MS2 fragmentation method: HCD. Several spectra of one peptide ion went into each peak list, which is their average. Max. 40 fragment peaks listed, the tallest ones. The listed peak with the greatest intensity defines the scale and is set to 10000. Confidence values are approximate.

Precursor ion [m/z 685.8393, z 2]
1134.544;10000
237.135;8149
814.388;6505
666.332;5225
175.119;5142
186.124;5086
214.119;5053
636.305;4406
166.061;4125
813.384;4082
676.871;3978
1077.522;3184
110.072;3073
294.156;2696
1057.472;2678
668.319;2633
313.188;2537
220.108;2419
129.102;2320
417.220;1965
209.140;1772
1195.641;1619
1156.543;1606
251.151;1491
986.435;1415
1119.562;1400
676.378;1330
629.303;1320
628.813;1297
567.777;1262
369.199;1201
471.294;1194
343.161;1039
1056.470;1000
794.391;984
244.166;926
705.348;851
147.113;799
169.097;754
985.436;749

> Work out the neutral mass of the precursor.
Neutral mass: 1369.664 Da; formula: (m/z − 1.00728) × 2.

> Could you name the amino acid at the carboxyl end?
R = arginine.

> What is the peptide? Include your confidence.
VHGPWQPAEGHR
Confidence in the match: 0.99

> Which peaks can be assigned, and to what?
m/z 110.072: immonium H
m/z 169.097: int PA
m/z 175.119: y1
m/z 209.140: a2
m/z 237.135: b2
m/z 294.156: b3
m/z 369.199: y3
m/z 567.777: y10 2+
m/z 636.305: y11 2+
m/z 666.332: y6
m/z 705.348: b6
m/z 794.391: y7
m/z 1077.522: y9
m/z 1134.544: y10

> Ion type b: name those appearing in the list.
b2, b3 and b6.

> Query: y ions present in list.
y1, y3, y6, y7, y9, y10 and y11.